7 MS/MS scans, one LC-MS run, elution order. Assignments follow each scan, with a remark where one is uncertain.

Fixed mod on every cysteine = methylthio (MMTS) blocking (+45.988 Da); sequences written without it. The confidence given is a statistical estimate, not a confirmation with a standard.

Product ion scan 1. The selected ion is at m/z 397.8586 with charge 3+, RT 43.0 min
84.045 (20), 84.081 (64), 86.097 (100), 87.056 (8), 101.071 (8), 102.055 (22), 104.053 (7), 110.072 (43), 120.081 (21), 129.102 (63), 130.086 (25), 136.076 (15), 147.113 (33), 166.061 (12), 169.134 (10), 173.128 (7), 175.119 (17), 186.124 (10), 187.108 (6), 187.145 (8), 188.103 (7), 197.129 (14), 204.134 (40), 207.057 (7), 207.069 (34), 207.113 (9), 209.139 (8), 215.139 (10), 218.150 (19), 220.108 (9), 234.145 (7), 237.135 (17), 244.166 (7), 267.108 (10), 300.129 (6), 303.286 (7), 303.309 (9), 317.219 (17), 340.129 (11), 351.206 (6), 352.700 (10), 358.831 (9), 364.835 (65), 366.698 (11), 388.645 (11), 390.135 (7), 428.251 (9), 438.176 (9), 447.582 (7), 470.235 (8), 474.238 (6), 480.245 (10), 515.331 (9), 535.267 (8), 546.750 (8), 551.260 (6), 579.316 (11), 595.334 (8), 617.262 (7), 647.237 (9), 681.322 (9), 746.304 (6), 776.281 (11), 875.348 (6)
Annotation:
| m/z | ion |
|---|---|
| 147.113 | y1 +K |
| 204.134 | y2 +G |
| 317.219 | y3 +I |
| 546.750 | y9 2+ |
| 364.835 | y9 3+ |
| 237.135 | b2 +VH |
| 390.135 | b3 +E[Cation:Al] |
| 617.262 | b5 +LN |
| 746.304 | b6 +E |
| 875.348 | b7 +E |
| 438.176 | b7 2+ |
| 129.102 | y1-H2O |
| 130.086 | y1-NH3 |
| 186.124 | y2-H2O |
| 187.108 | y2-NH3 |
| 428.251 | y4-H2O |
| 300.129 | b5-H2O 2+ |
| 209.139 | a2 |
| 84.045 | imm. E-H2O |
| 84.081 | imm. K-NH3 |
| 86.097 | imm. L/I |
| 87.056 | imm. N |
| 102.055 | imm. E |
| 110.072 | imm. H |
Ranking: {"VHELNEEIGK plus an aluminium ion in place of three protons (+23.958 Da), site not determined": "good"}

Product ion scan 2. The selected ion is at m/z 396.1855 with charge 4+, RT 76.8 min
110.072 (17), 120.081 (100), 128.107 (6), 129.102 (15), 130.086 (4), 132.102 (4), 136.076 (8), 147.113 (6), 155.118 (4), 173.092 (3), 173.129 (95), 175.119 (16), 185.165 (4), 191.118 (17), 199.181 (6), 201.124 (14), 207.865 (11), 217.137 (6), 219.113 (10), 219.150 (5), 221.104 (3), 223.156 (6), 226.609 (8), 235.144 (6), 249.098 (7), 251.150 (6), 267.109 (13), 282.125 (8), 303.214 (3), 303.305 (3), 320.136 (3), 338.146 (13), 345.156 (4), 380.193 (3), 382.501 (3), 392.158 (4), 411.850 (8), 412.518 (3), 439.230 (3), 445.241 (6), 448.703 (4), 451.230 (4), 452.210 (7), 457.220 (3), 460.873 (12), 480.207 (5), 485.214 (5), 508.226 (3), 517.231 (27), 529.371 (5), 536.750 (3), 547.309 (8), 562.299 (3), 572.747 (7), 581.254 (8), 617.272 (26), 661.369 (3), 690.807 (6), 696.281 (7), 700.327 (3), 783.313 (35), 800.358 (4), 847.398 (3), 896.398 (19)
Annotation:
| m/z | ion |
|---|---|
| 175.119 | y1 +R |
| 303.214 | y2 +K |
| 452.210 | y3 +C |
| 226.609 | y3 2+ |
| 581.254 | y4 +E |
| 696.281 | y5 +D |
| 783.313 | y6 +S |
| 392.158 | y6 2+ |
| 896.398 | y7 +I |
| 448.703 | y7 2+ |
| 517.231 | y8 2+ +H |
| 345.156 | y8 3+ |
| 617.272 | y10 2+ +AE |
| 411.850 | y10 3+ |
| 690.807 | y11 2+ +F |
| 460.873 | y11 3+ |
| 201.124 | b2 +TV |
| 282.125 | y4-H2O 2+ |
| 508.226 | y8-H2O 2+ |
| 572.747 | y9-H2O 2+ |
| 173.129 | a2 |
| 191.118 | int(FA-CO) |
| 219.113 | int(FA) |
| 223.156 | int(HI-CO) |
| 249.098 | int(EH-H2O) |
| 251.150 | int(HI) |
| 267.109 | int(EH) |
| 320.136 | int(AEH-H2O) |
| 338.146 | int(AEH) |
| 380.193 | int(EHI) |
| 451.230 | int(AEHI) |
| 485.214 | int(FAEH) |
| 110.072 | imm. H |
| 120.081 | imm. F |
Ranking: {"TVFAEHISDECKR via the M+1 peak": "firm"}
Elemental formula: C66H105N19O22S2 | Bonds covered: 10 of 12 | From protein: Large ribosomal subunit protein uL3 (Rpl3, P27659)

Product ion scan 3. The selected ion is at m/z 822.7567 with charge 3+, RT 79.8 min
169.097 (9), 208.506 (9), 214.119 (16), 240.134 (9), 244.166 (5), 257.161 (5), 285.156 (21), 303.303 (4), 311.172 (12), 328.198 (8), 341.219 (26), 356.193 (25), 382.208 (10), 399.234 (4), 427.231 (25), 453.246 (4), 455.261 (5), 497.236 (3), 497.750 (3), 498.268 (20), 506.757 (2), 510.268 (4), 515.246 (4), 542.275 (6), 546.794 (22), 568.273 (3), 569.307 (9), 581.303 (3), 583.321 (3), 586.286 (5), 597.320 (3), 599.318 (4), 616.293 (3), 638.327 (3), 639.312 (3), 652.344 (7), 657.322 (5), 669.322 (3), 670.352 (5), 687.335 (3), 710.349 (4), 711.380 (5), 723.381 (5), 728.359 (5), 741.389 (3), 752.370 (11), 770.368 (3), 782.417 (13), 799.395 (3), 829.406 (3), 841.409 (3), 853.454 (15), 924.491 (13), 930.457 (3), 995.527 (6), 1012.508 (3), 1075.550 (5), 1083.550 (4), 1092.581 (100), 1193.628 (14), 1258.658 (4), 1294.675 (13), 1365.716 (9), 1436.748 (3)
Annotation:
| m/z | ion |
|---|---|
| 244.166 | y2 +PK |
| 341.219 | y3 +P |
| 455.261 | y4 +N |
| 583.321 | y5 +Q |
| 711.380 | y6 +Q |
| 782.417 | y7 +A |
| 853.454 | y8 +A |
| 924.491 | y9 +A |
| 995.527 | y10 +A |
| 1092.581 | y11 +P |
| 546.794 | y11 2+ |
| 1193.628 | y12 +T |
| 597.320 | y12 2+ |
| 1294.675 | y13 +T |
| 1365.716 | y14 +A |
| 1436.748 | y15 +A |
| 214.119 | b3 +AAA |
| 285.156 | b4 +A |
| 356.193 | b5 +A |
| 427.231 | b6 +A |
| 498.268 | b7 +A |
| 569.307 | b8 +A |
| 670.352 | b9 +T |
| 741.389 | b10 +A |
| 1075.550 | y11-NH3 |
| 652.344 | b9-H2O |
| 723.381 | b10-H2O |
| 1012.508 | b13-H2O |
| 1083.550 | b14-H2O |
| 257.161 | a4 |
| 328.198 | a5 |
| 399.234 | a6 |
| 169.097 | int(PA) |
| 240.134 | int(PAA) |
| 311.172 | int(PAAA) |
| 382.208 | int(PAAAA) |
| 510.268 | int(PAAAAQ) |
Ranking: {"AAAAAAAATATSTAATTPAAAAQQNPPK": "firm"}
Elemental formula: C103H172N32O38 | Bonds covered: 22 of 27 | From protein: F-box-like/WD repeat-containing protein TBL1X (Tbl1x, Q9QXE7) | Cleavage: one end was not made by the enzyme

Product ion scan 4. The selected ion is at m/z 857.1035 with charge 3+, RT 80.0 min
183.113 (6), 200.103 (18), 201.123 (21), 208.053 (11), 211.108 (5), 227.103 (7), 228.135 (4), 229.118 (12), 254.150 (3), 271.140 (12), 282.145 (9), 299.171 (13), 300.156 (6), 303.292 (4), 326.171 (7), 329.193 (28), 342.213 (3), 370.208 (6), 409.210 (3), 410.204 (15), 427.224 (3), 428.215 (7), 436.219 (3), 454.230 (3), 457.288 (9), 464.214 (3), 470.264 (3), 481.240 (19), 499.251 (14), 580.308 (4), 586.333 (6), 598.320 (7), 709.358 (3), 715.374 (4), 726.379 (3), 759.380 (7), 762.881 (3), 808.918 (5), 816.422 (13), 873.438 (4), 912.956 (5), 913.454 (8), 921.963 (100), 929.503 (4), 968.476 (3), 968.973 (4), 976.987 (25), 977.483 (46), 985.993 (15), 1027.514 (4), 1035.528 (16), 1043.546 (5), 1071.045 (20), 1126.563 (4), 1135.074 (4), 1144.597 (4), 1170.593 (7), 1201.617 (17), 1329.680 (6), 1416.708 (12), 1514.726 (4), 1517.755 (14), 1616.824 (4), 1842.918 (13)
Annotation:
| m/z | ion |
|---|---|
| 329.193 | y3 +PGR |
| 457.288 | y4 +K |
| 586.333 | y5 +E |
| 715.374 | y6 +E |
| 816.422 | y7 +T |
| 929.503 | y8 +I |
| 1043.546 | y9 +N |
| 1144.597 | y10 +T |
| 1201.617 | y11 +G |
| 1329.680 | y12 +Q |
| 1416.708 | y13 +S |
| 1517.755 | y14 +T |
| 759.380 | y14 2+ |
| 1616.824 | y15 +V |
| 808.918 | y15 2+ |
| 873.438 | y16 2+ +E |
| 1842.918 | y17 +P |
| 921.963 | y17 2+ |
| 985.993 | y18 2+ +Q |
| 1035.528 | y19 2+ +V |
| 1071.045 | y20 2+ +A |
| 1135.074 | y21 2+ +Q |
| 1170.593 | y22 2+ +A |
| 229.118 | b2 +EV |
| 300.156 | b3 +A |
| 428.215 | b4 +Q |
| 499.251 | b5 +A |
| 598.320 | b6 +V |
| 726.379 | b7 +Q |
| 912.956 | y17-H2O 2+ |
| 913.454 | y17-NH3 2+ |
| 976.987 | y18-H2O 2+ |
| 977.483 | y18-NH3 2+ |
| 211.108 | b2-H2O |
| 282.145 | b3-H2O |
| 410.204 | b4-H2O |
| 481.240 | b5-H2O |
| 580.308 | b6-H2O |
| 709.358 | b7-NH3 |
| 201.123 | a2 |
| 200.103 | int(AQ) |
| 227.103 | int(PE) |
| 228.135 | int(VQ) |
| 271.140 | int(AQA) |
| 299.171 | int(VAQ) |
| 326.171 | int(PEV) |
| 370.208 | int(VAQA) |
| 454.230 | int(VQPE) |
Ranking: {"EVAQAVQPEVTSQGTNITEEKPGR via the M+1 peak": "firm"}
Elemental formula: C107H178N32O41 | Bonds covered: 20 of 23 | From protein: BCL-6 corepressor (Bcor, Q8CGN4)

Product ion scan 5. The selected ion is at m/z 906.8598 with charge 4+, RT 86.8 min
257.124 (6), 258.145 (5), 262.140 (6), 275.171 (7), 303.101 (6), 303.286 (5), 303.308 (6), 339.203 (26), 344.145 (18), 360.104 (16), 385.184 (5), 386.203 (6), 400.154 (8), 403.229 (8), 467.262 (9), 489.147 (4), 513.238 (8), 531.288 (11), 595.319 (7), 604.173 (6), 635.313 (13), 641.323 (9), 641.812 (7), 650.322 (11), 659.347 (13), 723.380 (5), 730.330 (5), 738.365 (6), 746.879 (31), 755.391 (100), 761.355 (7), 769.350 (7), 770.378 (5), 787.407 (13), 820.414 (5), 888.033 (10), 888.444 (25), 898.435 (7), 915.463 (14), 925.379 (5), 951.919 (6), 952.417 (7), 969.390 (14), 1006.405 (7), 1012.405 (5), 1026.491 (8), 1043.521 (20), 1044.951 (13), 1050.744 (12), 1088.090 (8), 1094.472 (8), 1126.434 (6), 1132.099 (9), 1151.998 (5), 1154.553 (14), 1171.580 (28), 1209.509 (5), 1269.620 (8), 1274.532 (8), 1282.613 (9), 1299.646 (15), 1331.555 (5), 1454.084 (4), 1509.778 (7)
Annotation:
| m/z | ion |
|---|---|
| 262.140 | y2 +DK |
| 641.323 | y5 +LHE |
| 1269.620 | y11 |
| 635.313 | y11 2+ |
| 761.355 | y13 2+ +DH |
| 951.919 | y16 2+ +HED |
| 1044.951 | y18 2+ +GE |
| 1151.998 | y20 2+ +DV |
| 1209.509 | y21 2+ +D |
| 1331.555 | y23 2+ +DE |
| 888.033 | y23 3+ |
| 969.390 | y25 3+ +DE |
| 1012.405 | y26 3+ +E |
| 1050.744 | y27 3+ +D |
| 1132.099 | y29 3+ +DE |
| 344.145 | b3 +DLD |
| 1154.553 | y10-H2O |
| 360.104 | int(DED) |
| 489.147 | int(DEDE) |
| 952.417 | y16 2+ M+1 |
Ranking: {"DLDEDEDEDEDDVGEHEDDHPGM[Oxidation]EVVLHEDK via the M+2 peak": "fair", "DLDEDEDEDEDDVGEHEDDHP[Oxidation]GMEVVLHEDK via the M+2 peak": "speculative"}
From protein: 116 kDa U5 small nuclear ribonucleoprotein component (Eftud2, O08810)

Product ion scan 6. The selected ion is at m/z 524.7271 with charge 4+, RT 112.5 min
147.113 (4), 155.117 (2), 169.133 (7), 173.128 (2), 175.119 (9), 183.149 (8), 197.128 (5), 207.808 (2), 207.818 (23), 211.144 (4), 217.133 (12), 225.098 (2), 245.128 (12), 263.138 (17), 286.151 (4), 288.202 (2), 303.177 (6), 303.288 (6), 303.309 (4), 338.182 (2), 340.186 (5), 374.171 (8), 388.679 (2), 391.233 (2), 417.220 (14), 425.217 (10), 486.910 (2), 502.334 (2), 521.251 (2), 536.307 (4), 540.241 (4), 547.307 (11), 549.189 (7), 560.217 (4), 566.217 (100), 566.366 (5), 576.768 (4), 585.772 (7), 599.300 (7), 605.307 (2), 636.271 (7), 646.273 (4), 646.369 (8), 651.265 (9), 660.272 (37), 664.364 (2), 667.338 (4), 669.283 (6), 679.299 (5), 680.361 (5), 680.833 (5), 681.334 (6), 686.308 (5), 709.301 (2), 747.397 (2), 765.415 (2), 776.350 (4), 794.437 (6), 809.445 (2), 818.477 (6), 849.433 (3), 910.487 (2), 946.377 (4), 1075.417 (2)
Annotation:
| m/z | ion |
|---|---|
| 175.119 | y1 +R |
| 303.177 | y2 +Q |
| 417.220 | y3 +N |
| 566.217 | y4 +C |
| 679.299 | y5 +I |
| 776.350 | y6 +P |
| 388.679 | y6 2+ |
| 338.182 | b3 +LSH |
| 425.217 | b4 +S |
| 540.241 | b5 +D |
| 669.283 | b6 +E |
| 521.251 | b9 2+ +KPF |
| 585.772 | b10 2+ +E |
| 660.272 | b11 2+ +C |
| 286.151 | y2-NH3 |
| 549.189 | y4-NH3 |
| 576.768 | b10-H2O 2+ |
| 173.128 | a2 |
| 183.149 | int(PI-CO) |
| 211.144 | int(PI) |
| 217.133 | int(PF-CO) |
| 225.098 | int(SH) |
| 245.128 | int(PF) |
| 374.171 | int(PFE) |
Ranking: {"LSHSDEKPFECPICNQR via the M+1 peak": "firm"}
Elemental formula: C86H135N25O28S4 | Bonds covered: 12 of 16 | From protein: Vascular endothelial zinc finger 1 (Vezf1, Q9Z162)

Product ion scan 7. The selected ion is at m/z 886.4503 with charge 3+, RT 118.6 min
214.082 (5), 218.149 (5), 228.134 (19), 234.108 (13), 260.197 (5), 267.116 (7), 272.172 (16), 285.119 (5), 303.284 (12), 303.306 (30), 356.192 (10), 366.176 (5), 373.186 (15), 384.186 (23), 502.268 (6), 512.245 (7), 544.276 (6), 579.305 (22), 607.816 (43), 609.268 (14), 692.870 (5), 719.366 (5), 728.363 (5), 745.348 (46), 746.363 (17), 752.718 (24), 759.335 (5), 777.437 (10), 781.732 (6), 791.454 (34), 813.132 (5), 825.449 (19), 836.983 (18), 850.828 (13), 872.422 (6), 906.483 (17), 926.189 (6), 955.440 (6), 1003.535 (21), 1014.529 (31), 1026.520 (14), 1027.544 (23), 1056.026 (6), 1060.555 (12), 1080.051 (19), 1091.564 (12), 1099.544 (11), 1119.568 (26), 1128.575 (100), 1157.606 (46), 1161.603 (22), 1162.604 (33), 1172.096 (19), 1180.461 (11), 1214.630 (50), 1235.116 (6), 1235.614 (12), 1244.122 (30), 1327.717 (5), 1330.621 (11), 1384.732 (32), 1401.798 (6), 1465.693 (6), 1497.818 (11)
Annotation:
| m/z | ion |
|---|---|
| 260.197 | y2 +LK |
| 791.454 | y7 |
| 906.483 | y8 +N[Deamidated] |
| 1003.535 | y9 +P |
| 502.268 | y9 2+ |
| 1060.555 | y10 +G |
| 1157.606 | y11 +P |
| 579.305 | y11 2+ |
| 1214.630 | y12 +G |
| 607.816 | y12 2+ |
| 1327.717 | y13 +L |
| 1384.732 | y14 +G |
| 692.870 | y14 2+ |
| 1497.818 | y15 +L |
| 1014.529 | y21 2+ |
| 1080.051 | y22 2+ +M |
| 1128.575 | y23 2+ +P |
| 1172.096 | y24 2+ +S |
| 1244.122 | y26 2+ +GS |
| 228.134 | b3 +AVG |
| 1330.621 | b15 |
| 1119.568 | y23-H2O 2+ |
| 1235.116 | y26-H2O 2+ |
| 1235.614 | y26-NH3 2+ |
| 384.186 | b5-H2O |
Ranking: {"AVGSSPMGSSEGLLGLGPGPN[Deamidated]GHSHLLK": "firm"}
Elemental formula: C114H185N33O38S | Bonds covered: 16 of 27

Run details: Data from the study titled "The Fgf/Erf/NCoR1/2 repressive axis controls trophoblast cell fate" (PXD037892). The biological material was derived from Mus musculus. Experimental condition: strain: TSGFP trophoblast stem cell line; material: trophoblast stem cells; genotype: Tbl1x-3xFlag overexpression; treatment: PD0325901; dose: 3 µM; extract: anti-FLAG co-immunoprecipitation of nuclear extract, on-bead digest; method: Q Exactive HF. The digest was prepared with trypsin. Fragmentation mode: HCD.